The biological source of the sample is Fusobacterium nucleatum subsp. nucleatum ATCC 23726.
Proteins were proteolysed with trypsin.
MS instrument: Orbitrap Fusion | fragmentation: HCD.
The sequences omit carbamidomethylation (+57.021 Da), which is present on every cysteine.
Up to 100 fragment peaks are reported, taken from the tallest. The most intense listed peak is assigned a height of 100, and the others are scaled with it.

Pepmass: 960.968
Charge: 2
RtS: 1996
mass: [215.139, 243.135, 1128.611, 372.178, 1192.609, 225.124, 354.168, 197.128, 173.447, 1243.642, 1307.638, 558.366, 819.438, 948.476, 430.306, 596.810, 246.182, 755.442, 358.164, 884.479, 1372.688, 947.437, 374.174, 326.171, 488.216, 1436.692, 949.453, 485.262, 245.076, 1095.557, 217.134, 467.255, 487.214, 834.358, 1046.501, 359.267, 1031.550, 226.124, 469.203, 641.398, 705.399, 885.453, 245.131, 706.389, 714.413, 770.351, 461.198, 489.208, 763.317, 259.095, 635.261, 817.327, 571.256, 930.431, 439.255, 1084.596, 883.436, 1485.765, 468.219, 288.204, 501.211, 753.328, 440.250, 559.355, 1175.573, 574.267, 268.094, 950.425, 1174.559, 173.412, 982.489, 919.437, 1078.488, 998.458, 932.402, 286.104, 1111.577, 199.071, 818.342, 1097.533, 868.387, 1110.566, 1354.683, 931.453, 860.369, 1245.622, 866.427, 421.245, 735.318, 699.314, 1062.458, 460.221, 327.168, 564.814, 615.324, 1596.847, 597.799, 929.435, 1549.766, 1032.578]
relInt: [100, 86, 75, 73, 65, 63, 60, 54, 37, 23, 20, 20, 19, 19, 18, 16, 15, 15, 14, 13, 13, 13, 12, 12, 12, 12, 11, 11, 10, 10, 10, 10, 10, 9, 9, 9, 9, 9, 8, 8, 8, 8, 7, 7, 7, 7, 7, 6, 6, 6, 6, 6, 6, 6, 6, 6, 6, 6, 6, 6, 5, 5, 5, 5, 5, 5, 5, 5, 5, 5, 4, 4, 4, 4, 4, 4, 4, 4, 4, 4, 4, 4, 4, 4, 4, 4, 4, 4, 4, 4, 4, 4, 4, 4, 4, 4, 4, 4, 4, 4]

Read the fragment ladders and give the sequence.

Converting the precursor at m/z 960.968 (2+) to neutral mass gives 1919.921 Da.

With water plus a proton (19.018) as the starting point, the y ladder from the C-terminus reads:
y2 246.182: +227.164 = a gap (could be K + V, in either order)
y3 359.267: +113.085 = L/I
y4 430.306: +71.039 = A
y 558.366: +128.060 = a gap (could be Q, or A + G, in either order)
y 705.399: +147.033 = M(+15.99)
y 819.438: +114.039 = N
y 948.476: +129.038 = E
y 1095.557: +147.081 = F
y 1192.609: +97.052 = P
y 1307.638: +115.029 = D
y 1436.692: +129.054 = E
y 1549.766: +113.074 = L/I
Gap between the last y ion and the whole peptide (MH+): 371.16 = an unread stretch

Reading the b ions from the N-terminus, with a proton (1.007) as the start:
b2 243.135: +242.128 = a gap (could be E + L/I, or K + N, in either order)
b3 372.178: +129.043 = E
b4 485.262: +113.084 = L/I

The steps fix [gap 242.128]ELEDPFENM(+15.99)[gap 128.060]AL[gap 227.164], where a mass stands for residues that they leave open. Each L may be isoleucine.

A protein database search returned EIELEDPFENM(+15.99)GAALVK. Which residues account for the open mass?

242.128: EI, 242.127 by calculation
128.060: GA, 128.059 by calculation
227.164: VK, 227.163 by calculation
Total: 1919.919 Da calculated, 1919.921 Da from the precursor.

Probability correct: 99%
Interpreted peaks:
246.182,y2
359.267,y3
430.306,y4
558.366,y6
705.399,y7
819.438,y8
948.476,y9
1095.557,y10
1192.609,y11
596.810,y11^2
1307.638,y12
1436.692,y13
1549.766,y14
243.135,b2
372.178,b3
485.262,b4
641.398,y7-CH4SO
755.442,y8-CH4SO
931.453,y9-NH3
1128.611,y11-CH4SO
1175.573,y11-NH3
1243.642,y12-CH4SO
1372.688,y13-CH4SO
1485.765,y14-CH4SO
225.124,b2-H2O
354.168,b3-H2O
467.255,b4-H2O
215.139,a2
217.134,int(PF-CO)
245.076,int(ED)
245.131,int(PF)
358.164,int(LED)
374.174,int(PFE)
488.216,int(PFEN)